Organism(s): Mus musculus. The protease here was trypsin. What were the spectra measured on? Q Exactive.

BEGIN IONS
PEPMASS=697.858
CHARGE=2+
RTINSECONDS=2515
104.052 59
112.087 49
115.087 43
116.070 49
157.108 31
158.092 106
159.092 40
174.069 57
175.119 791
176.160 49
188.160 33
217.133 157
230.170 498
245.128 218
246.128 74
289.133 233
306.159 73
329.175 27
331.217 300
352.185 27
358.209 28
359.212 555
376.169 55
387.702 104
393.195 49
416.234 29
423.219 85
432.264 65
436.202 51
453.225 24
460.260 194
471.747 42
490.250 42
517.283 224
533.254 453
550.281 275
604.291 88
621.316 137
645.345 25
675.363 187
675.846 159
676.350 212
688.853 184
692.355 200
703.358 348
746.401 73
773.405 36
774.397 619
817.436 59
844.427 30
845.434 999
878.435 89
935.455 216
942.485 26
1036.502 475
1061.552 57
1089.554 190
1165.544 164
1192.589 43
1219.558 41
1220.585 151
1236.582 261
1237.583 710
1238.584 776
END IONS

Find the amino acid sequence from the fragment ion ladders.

The precursor ion at m/z 697.858 carries charge 2+, so its neutral mass is 1393.701 Da.

y fragments, read from the C-terminus, starting with one water and one proton (19.018):
y1 175.119: +156.101 = R
y2 306.159: +131.040 = M
y3 453.225: +147.066 = F
y4 550.281: +97.056 = P
y5 621.316: +71.035 = A
y6 692.355: +71.039 = A
y7 878.435: +186.080 = W
y8 935.455: +57.020 = G
y9 1036.502: +101.047 = T
How far from the last y ion to MH+? 358.21 = E with the terminal +229.16

b series read N-terminus first; origin at a proton (1.007):
b1 359.212: +358.205 = E with the terminal +229.16
b2 460.260: +101.048 = T
b3 517.283: +57.023 = G
b4 703.358: +186.075 = W
b5 774.397: +71.039 = A
b6 845.434: +71.037 = A
b7 942.485: +97.051 = P
b8 1089.554: +147.069 = F
b9 1220.585: +131.031 = M
End of the b ladder to MH+ - H2O: 156.11 = R

Matched to (+229.16)-ETGWAAPFMR, 1393.702 Da calc.

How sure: 99%
Assigned peaks:
104.052 → Imm-M
112.087 → Imm-R-NH3
157.108 → y1-H2O
158.092 → y1-NH3
159.092 → Imm-W
175.119 → y1
217.133 → internal-PF-CO
230.170 → intact tag
245.128 → internal-PF
289.133 → y2-NH3
306.159 → y2
331.217 → a1
359.212 → b1
376.169 → internal-PFM
432.264 → a2
436.202 → y3-NH3
453.225 → y3
460.260 → b2
517.283 → b3
533.254 → y4-NH3
550.281 → y4
604.291 → y5-NH3
621.316 → y5
675.363 → a4
688.853 → parent-H2O(2+)
692.355 → y6
703.358 → b4
746.401 → a5
774.397 → b5
817.436 → a6
845.434 → b6
878.435 → y7
935.455 → y8
942.485 → b7
1036.502 → y9
1089.554 → b8
1220.585 → b9